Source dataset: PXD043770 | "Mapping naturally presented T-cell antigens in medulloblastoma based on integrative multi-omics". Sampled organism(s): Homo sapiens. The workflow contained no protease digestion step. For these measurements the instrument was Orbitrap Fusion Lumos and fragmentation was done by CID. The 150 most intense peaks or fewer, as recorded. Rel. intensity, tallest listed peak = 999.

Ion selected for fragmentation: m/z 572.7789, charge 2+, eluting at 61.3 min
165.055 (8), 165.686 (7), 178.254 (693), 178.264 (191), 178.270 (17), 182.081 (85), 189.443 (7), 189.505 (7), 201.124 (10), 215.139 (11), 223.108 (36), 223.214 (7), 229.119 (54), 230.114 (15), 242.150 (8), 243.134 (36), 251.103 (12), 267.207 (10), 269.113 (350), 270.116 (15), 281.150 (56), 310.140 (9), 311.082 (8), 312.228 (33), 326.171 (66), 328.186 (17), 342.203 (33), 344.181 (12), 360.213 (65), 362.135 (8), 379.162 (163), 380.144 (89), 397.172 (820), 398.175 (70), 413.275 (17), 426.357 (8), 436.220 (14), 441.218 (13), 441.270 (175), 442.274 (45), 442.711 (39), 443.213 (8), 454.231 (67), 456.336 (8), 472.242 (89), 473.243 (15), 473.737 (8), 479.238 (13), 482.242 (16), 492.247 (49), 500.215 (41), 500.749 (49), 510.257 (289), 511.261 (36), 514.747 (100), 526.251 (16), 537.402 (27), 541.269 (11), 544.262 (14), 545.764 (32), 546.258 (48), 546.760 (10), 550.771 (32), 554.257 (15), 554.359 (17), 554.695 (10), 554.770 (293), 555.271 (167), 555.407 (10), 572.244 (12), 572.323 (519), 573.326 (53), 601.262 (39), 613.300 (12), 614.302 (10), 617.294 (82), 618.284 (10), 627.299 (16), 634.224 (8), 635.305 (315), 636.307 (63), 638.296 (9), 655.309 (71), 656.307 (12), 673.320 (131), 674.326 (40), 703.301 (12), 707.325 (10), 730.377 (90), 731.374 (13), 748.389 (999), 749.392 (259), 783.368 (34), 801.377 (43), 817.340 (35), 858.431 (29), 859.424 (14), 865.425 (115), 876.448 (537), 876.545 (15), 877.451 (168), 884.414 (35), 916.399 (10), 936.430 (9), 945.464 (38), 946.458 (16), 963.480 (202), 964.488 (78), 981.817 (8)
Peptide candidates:
  EITQYIQSY (high, 99%)
Modifications: none; Molecular formula: C52H77N11O18; Calculated monoisotopic mass: 1143.5448 Da; Error: -1.4 ppm; Matched intensity: 62%; Bond coverage: 7 of 8; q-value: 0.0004; Source protein: Baculoviral IAP repeat-containing protein 1 (NAIP, Q13075); Position in protein: 235-243; Measured neutral mass: 1143.543 Da
Peak annotations: 182.081 [y1] | 215.139 [a2] | 230.114 [int TQ] | 242.150 [int IQ] | 243.134 [b2] | 251.103 [y2-H2O] | 269.113 [y2] | 270.116 [y2 13C] | 326.171 [b3-H2O] | 344.181 [b3] | 379.162 [y3-H2O] | 380.144 [y3-NH3] | 397.172 [y3] | 398.175 [y3 13C] | 454.231 [b4-H2O] | 472.242 [b4] | 473.243 [b4 13C] | 492.247 [y4-H2O] | 510.257 [y4] | 511.261 [y4 13C] | 617.294 [b5-H2O] | 618.284 [b5-NH3] | 635.305 [b5] | 636.307 [b5 13C] | 655.309 [y5-H2O] | 656.307 [y5-H2O 13C] | 673.320 [y5] | 674.326 [y5 13C] | 730.377 [b6-H2O] | 731.374 [b6-H2O 13C] | 748.389 [b6] | 749.392 [b6 13C] | 783.368 [y6-H2O] | 801.377 [y6] | 858.431 [b7-H2O] | 876.448 [b7] | 877.451 [b7 13C] | 884.414 [y7-H2O] | 945.464 [b8-H2O] | 963.480 [b8] | 964.488 [b8 13C]